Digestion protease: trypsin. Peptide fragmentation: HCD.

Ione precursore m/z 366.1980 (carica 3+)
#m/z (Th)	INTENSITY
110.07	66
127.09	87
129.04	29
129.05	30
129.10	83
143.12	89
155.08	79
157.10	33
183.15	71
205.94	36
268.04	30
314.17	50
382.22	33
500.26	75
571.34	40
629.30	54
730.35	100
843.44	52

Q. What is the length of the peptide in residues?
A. 10 residues in total.

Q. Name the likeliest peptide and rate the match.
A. VGPLTETSHR
Conf.: 99%

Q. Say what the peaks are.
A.
y6+: 730.35
int(GP-CO): 127.09
a2+: 129.10
int(GP): 155.08
y4+: 500.26
immonium H: 110.07
y5+: 629.30
y7+: 843.44
y8+++: 314.17
b2+: 157.10